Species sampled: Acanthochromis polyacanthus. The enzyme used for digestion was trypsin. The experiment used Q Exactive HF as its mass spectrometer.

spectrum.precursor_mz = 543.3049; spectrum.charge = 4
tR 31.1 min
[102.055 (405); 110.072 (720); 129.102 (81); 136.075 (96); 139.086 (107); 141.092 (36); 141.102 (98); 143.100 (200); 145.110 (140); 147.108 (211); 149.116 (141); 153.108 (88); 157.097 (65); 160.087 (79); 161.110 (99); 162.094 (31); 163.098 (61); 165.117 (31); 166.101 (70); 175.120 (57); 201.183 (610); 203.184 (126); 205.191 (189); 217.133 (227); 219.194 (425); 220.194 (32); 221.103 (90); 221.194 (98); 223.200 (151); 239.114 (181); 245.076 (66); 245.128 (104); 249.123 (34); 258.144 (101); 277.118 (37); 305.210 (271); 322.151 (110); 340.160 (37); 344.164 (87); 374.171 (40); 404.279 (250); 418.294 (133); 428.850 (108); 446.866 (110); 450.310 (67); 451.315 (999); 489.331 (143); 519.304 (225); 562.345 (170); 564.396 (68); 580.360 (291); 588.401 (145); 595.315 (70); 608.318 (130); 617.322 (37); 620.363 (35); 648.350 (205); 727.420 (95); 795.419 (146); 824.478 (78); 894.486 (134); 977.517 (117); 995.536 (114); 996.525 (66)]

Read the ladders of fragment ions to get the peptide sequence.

Taking the precursor at m/z 543.3049 with its charge of 4+, we get a neutral mass of 2169.190 Da.

y ions in order from the C-terminus, measured from water plus a proton (19.018):
y1 451.315: +432.297 = K(+304.21)
y2 580.360: +129.045 = E
y3 727.420: +147.060 = F
y4 824.478: +97.058 = P
The gap from the last y ion to the whole peptide (MH+) is 1345.72, which corresponds to a gap, left open

b series, N-terminal end first, starting from the mass of a proton (1.007):
b1 404.279: +403.272 = V with the terminal +304.21
b2 519.304: +115.025 = D
b3 648.350: +129.046 = E
b4 795.419: +147.069 = F
b5 894.486: +99.067 = V
b6 995.536: +101.050 = T

Given the precursor mass, the b ion at 995.536 and the y ion at 824.478 break bonds that are 351.19 apart: a gap, left open

Result: (itraq8)-VDEFVT(351.19 Da)PFEK(itraq8), incomplete where a mass is shown.

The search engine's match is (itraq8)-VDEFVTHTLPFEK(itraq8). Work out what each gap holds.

351.19 = HTL (calculated 351.191)
Its calculated mass is 2169.193 Da, and the precursor gives 2169.190.

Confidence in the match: 0.99
Annotated peaks: y1 at 451.315; immonium H at 110.072; immonium E at 102.055; y2 at 580.360; tag ion at 305.210; b1 at 404.279; b2 at 519.304; b3 at 648.350; y2-H2O at 562.345; b4 at 795.419; b5 at 894.486; b8-H2O++ at 608.318; b6-H2O at 977.517; b6 at 995.536; internal THT-H2O at 322.151; y3 at 727.420; y4 at 824.478; internal PFE at 374.171; internal THT at 340.160; b8++ at 617.322; a3 at 620.363